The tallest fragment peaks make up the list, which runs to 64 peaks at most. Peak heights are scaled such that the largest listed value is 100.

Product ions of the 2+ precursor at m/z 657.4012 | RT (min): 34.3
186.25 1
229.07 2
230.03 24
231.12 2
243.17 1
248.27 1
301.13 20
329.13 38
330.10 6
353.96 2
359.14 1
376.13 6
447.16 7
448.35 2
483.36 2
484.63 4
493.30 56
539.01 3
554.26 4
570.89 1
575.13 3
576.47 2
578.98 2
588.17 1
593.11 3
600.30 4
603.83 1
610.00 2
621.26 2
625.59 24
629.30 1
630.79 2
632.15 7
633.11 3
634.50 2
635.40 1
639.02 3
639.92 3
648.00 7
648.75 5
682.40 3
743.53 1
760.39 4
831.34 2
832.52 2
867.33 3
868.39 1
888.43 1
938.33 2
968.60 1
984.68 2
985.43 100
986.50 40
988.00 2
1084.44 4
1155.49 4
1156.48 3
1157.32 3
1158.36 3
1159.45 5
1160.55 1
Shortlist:
#1 (+229.16)-VPGAQGQAK(+229.16): 99%
Formula: C52[13C]8H102N14[15N]2O16
Explained intensity: 66%
Protein match: Coiled-coil domain containing 74A (Ccdc74a, E9Q9U8)
Protein positions: 169-177
Precursor neutral mass: 1312.788 Da
Explained peaks:
ion	m/z
a1	301.13
b1	329.13
y1	376.13
y2	447.16
y2 M+1	448.35
y8++	493.30
b4	554.26
y3	575.13
y4	632.15
y4 M+1	633.11
b5	682.40
y5	760.39
b7	867.33
b7 M+1	868.39
b8	938.33
y8	985.43
y8 M+1	986.50

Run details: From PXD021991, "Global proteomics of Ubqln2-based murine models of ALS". Species in the dataset: Homo sapiens and Mus musculus. The sample: material: hippocampus; tmt channels: Ubqln2 knockout and wild type littermates mixed; method: TMT10-plex SPS-MS3, Orbitrap Fusion; fraction: 10. Peptides were produced with trypsin as the protease. Fragmentation method: CID. Fragments were measured at unit resolution, so match them within 0.5 m/z.